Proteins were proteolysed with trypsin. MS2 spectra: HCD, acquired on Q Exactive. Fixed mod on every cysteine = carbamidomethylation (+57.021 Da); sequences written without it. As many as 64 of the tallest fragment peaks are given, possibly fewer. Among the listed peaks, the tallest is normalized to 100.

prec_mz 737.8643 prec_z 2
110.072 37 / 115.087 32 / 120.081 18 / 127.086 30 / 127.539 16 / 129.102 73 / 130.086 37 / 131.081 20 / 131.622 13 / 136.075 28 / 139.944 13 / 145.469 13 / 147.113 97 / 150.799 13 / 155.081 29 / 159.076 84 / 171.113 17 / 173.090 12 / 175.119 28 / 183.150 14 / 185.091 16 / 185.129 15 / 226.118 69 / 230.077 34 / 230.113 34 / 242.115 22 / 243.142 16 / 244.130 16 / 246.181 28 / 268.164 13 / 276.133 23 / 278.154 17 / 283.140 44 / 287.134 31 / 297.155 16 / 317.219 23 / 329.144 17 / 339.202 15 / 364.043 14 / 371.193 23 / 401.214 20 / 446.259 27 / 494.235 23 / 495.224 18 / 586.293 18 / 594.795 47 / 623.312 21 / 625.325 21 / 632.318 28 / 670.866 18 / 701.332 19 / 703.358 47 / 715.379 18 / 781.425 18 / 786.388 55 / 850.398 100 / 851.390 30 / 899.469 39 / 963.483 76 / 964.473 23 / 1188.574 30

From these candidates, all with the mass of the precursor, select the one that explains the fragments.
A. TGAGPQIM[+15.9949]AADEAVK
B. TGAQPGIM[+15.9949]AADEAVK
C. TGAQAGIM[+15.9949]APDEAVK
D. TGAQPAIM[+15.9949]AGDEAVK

A fits best.

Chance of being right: 99%
Fragment matches:
127.086 → GP-CO internal
129.102 → y1-H2O
130.086 → y1-NH3
131.081 → a2
147.113 → y1
155.081 → GP internal
159.076 → b2
171.113 → AV internal
226.118 → PQ internal
230.113 → b3
246.181 → y2
283.140 → GPQ internal
287.134 → b4
317.219 → y3
339.202 → PQI internal
446.259 → y4
494.235 → b6-H2O
495.224 → b6-NH3
586.293 → y11-NH3^2
594.795 → y11^2
623.312 → y12^2
625.325 → b7
632.318 → y6
703.358 → y7
850.398 → y8
963.483 → y9
1188.574 → y11